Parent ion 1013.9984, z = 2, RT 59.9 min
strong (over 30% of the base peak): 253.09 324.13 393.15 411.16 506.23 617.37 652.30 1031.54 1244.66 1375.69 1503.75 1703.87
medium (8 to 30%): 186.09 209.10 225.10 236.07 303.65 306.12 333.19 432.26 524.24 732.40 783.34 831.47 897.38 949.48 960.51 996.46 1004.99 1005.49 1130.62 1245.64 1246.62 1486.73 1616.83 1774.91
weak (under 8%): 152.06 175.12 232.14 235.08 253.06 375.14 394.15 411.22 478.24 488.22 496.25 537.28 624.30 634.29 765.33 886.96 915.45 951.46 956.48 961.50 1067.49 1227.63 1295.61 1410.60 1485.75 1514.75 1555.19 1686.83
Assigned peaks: y1 at 175.12, int(HA) at 209.10, a2 at 225.10, y2 at 232.14, b2-H2O at 235.08, b2 at 253.09, b3-H2O at 306.12, b3 at 324.13, y3 at 333.19, b4-H2O at 393.15, b4 at 411.16, y4 at 432.26, b5-H2O at 506.23, b5 at 524.24, y5 at 617.37, b6-H2O at 634.29, b6 at 652.30, y6 at 732.40, b7-H2O at 765.33, b7 at 783.34, y7 at 831.47, b8 at 897.38, y17^2+ at 956.48, y8 at 960.51, b9 at 996.46, precursor-H2O^2+ at 1004.99, precursor-NH3^2+ at 1005.49, y9 at 1031.54, b10 at 1067.49, y10 at 1130.62, y11-NH3 at 1227.63, y11 at 1244.66, b12 at 1295.61, y12 at 1375.69, y13-H2O at 1485.75, y13-NH3 at 1486.73, y13 at 1503.75, y14 at 1616.83, y15-NH3 at 1686.83, y15 at 1703.87, y16 at 1774.91
Match: DHASIQMNVAEVDK[Carbamidomethyl]VTGR
Reliability: 90%
Calculated mass: 2025.9902 Da | Mass error: -3.9 ppm | Explained intensity: 86% | Backbone bonds with an ion: 17 of 17 | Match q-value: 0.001 | From protein: Small ribosomal subunit protein eS21 (RPS21, P63220) | Residues: 28-45 | Protein's organism: Homo sapiens | Order taken from the database: none

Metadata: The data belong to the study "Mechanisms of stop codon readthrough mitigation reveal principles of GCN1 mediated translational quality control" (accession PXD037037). Organisms in this study: Caenorhabditis elegans and Homo sapiens. Digestion: trypsin. Precursors were fragmented using HCD; instrument: Q Exactive HF.